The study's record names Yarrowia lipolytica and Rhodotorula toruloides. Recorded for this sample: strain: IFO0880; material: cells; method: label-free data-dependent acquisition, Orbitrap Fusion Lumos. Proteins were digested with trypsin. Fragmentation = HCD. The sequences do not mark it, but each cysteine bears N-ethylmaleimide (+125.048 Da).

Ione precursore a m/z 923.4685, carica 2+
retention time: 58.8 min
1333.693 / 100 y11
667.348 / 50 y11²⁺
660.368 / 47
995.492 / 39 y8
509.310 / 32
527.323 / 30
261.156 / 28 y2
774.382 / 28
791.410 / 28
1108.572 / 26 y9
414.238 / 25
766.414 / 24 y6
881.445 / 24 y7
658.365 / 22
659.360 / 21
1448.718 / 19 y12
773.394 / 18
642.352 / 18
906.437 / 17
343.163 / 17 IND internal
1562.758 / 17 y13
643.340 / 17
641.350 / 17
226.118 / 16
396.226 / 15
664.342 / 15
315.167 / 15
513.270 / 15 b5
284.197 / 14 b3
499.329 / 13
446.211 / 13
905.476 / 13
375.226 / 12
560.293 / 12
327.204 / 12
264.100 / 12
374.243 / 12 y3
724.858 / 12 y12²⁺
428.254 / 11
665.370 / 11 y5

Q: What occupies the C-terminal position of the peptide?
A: Residue: lysine (K).

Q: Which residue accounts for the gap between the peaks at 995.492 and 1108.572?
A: The residue matching the gap of 113.080 is leucine or isoleucine (L/I), residue mass 113.084.

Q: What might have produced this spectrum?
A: GLINDPQLNN[+0.9840]TYQINK [95%]